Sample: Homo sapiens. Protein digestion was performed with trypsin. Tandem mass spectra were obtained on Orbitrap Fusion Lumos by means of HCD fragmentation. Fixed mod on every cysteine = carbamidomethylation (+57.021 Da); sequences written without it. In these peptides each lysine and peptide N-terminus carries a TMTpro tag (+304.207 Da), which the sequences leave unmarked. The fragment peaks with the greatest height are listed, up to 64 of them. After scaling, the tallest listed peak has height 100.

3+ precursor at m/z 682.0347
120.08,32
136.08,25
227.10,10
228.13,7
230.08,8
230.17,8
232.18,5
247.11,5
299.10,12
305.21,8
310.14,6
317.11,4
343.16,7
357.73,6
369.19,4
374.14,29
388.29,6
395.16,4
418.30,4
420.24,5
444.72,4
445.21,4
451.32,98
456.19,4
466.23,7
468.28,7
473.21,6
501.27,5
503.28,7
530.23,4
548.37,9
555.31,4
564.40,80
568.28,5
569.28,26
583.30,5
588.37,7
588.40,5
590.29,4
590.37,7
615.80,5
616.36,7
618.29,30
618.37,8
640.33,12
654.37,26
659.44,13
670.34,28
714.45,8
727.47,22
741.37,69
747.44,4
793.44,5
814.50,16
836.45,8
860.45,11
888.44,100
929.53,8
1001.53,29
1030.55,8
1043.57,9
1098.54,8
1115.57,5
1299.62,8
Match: YSDAFLNDSYLK (confidence 0.99)
Mods: only the fixed ones
Elemental formula: C82[13C]14H144N16[15N]4O28
Cleavages seen: 11 of 11
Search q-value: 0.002
Peptide ends: one end was not made by the enzyme
Order not fixed by the main ion series: none
Annotation: y1 451.32, y2 564.40, y3 727.47, y4 814.50, y5 929.53, y6 1043.57, b1 468.28, b2 555.31, b3 670.34, b4 741.37, b5 888.44, b6 1001.53, b7 1115.57, b7-NH3 1098.54, b9-H2O 1299.62, a5 860.45, internal-LN 228.13, internal-ND 230.08, internal-NDS-H2O 299.10, internal-NDS 317.11, internal-LND 343.16, Imm-F 120.08, Imm-Y 136.08, whole tag 305.21